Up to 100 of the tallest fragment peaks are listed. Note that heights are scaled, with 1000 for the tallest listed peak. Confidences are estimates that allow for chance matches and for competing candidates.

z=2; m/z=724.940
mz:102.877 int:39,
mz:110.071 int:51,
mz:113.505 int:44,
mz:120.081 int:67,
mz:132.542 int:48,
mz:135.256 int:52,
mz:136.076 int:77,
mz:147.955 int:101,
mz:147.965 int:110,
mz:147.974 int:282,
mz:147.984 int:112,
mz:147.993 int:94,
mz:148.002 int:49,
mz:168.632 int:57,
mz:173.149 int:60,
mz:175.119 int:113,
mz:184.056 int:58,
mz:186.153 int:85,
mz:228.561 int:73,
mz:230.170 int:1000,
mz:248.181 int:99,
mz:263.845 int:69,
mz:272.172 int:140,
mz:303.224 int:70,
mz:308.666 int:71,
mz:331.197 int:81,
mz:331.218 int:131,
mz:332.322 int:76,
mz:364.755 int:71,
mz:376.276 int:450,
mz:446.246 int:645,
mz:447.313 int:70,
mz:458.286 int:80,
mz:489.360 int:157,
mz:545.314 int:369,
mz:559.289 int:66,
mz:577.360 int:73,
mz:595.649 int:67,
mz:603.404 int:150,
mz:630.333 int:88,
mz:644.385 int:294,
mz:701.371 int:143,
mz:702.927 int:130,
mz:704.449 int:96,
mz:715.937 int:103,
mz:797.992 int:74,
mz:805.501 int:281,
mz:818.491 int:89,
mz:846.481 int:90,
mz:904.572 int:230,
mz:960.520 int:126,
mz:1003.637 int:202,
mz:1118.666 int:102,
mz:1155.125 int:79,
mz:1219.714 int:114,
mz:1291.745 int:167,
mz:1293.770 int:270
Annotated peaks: intact tag = 230.170, a1 = 303.224, b1 = 331.218, y1 = 376.276, b2 = 446.246, y2 = 489.360, b3 = 545.314, y3 = 603.404, b4 = 644.385, y4 = 704.449, precursor-H2O²⁺ = 715.937, y5 = 805.501, b6 = 846.481, y6 = 904.572, b7 = 960.520, y7 = 1003.637, y8 = 1118.666
Sequence: [+229.1629]-TDVVTTNLK[+229.1629] (confidence 99%)
Explained intensity: 55%
Measured neutral mass: 1447.865 Da
Cleavage: one end was not made by the enzyme

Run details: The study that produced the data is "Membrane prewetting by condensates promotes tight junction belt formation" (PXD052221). Taxonomy: Canis lupus familiaris. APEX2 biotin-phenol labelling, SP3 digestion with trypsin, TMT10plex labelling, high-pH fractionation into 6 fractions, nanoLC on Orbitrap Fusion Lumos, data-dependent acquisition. Conditions of this sample: strain: MDCK-II. Proteolytic enzyme: trypsin. Instrument | Orbitrap Fusion Lumos.